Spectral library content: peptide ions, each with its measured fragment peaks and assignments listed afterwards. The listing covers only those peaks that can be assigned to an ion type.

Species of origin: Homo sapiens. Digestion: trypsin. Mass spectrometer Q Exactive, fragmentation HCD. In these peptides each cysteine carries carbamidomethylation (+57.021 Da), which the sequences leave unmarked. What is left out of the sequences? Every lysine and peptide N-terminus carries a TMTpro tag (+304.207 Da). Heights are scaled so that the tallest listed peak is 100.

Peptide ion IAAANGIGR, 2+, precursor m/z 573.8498
112.087 29 imm(R-17)
158.092 47 y1-17
175.119 100 y1
215.114 43 y2-17
232.140 28 y2
243.109 15 int. ANG
305.214 50 cleaved tag
390.303 40 a1
402.246 39 y4
418.298 63 b1
489.336 39 b2
499.262 33 y5-17
560.372 57 b3
587.326 20 y6
631.410 33 b4
658.361 23 y7
729.399 71 y8
745.453 19 b5
802.473 55 b6
Est. probability: 99%

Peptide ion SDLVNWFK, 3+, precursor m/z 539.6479
120.081 24 imm(F)
159.092 100 imm(W)
214.118 3 int. VN
305.214 13 cleaved tag
392.246 6 b1
451.319 73 y1
507.273 94 b2
581.361 10 y2-17
592.362 11 a3
598.388 45 y2
620.357 70 b3
691.430 7 a4
719.425 25 b4
784.467 4 y3
805.473 5 a5
833.468 24 b5
Est. probability: 99%

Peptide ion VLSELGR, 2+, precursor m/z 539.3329
102.056 18 imm(E)
112.087 32 imm(R-17)
158.092 50 y1-17
175.119 100 y1
215.114 35 y2-17
232.140 19 y2
305.213 18 cleaved tag
312.155 17 int. LSE-18
328.198 22 y3-17
330.166 29 int. LSE
345.224 94 y3
376.287 23 a1
404.283 54 b1
517.367 25 b2
561.300 14 y5
586.389 14 b3-18
604.398 26 b3
674.382 33 y6
705.447 10 a4
715.431 10 b4-18
733.441 53 b4
846.533 10 b5
Est. probability: 99%

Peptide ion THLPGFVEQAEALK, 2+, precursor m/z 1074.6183
110.071 5 imm(H)
155.081 5 int. PG
251.150 5 int. HL
302.149 11 int. PGF
305.214 12 cleaved tag
378.267 6 a1
401.218 7 int. PGFV
406.262 39 b1
451.320 37 y1
515.326 28 a2
525.310 20 b2-18
530.261 9 int. PGFVE
543.321 100 b2
564.404 17 y2
628.410 42 a3
635.441 21 y3
656.405 65 b3
658.319 8 int. PGFVEQ
764.484 10 y4
835.520 12 y5
929.550 5 a6
957.546 6 b6
963.580 6 y6
1092.620 6 y7
1313.716 5 b9
1492.833 24 y11
1584.840 5 b12
Est. probability: 99%

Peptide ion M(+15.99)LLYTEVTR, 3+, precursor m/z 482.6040
136.076 55 imm(Y)
158.092 9 y1-17
175.119 25 y1
201.123 8 int. VT
231.097 12 int. TE
259.140 16 y2-17
276.166 8 y2
305.214 31 cleaved tag
375.235 17 y3
452.250 100 b1
501.335 20 b2-64
504.277 15 y4
537.340 18 a2
565.334 47 b2
605.324 30 y5
614.420 7 b3-64
678.418 8 b3
750.376 8 y6-18
768.388 41 y6
Est. probability: 99%